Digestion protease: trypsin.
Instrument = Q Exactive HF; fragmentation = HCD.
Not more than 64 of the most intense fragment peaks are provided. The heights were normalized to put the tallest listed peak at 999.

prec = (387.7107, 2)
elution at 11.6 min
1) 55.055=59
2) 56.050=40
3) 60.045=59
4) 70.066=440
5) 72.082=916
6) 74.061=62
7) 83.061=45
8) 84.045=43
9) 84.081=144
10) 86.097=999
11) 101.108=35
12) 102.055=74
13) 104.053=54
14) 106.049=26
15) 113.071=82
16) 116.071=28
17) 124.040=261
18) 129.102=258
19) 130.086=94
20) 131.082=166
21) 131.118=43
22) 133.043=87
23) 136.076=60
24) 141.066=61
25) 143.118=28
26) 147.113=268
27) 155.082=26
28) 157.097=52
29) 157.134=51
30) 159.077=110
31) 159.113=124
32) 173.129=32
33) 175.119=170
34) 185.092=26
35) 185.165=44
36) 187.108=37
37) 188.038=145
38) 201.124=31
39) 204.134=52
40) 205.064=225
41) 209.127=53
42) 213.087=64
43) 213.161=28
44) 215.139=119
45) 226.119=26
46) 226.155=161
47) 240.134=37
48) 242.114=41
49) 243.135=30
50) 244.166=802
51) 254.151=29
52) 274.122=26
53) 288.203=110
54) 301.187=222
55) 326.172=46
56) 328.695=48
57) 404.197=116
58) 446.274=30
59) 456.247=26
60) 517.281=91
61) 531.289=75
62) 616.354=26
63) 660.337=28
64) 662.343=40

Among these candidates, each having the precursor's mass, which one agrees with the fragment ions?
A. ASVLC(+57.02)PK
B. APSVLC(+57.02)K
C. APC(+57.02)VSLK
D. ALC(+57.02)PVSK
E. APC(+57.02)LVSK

The answer is A. A count of matched b and y ions gives 6 for A, 1 for B, 1 for C, 1 for D and 1 for E.

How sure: 99%
Peaks accounted for:
| m/z | ion |
|---|---|
| 86.097 | imm L/I |
| 72.082 | imm V |
| 244.166 | y2 |
| 70.066 | imm P |
| 147.113 | y1 |
| 129.102 | y1-H2O |
| 131.082 | a2 |
| 226.155 | y2-H2O |
| 84.081 | imm K-NH3 |
| 159.113 | int. SV-CO |
| 404.197 | y3 |
| 159.077 | b2 |
| 130.086 | y1-NH3 |
| 517.281 | y4 |
| 133.043 | imm C(cam) |
| 141.066 | b2-H2O |
| 60.045 | imm S |
| 185.165 | int. VL-CO |
| 187.108 | int. SV |
| 240.134 | b3-H2O |
| 101.108 | imm K |
| 213.161 | int. VL |
| 616.354 | y5 |
| 274.122 | int. LC(+57.02) |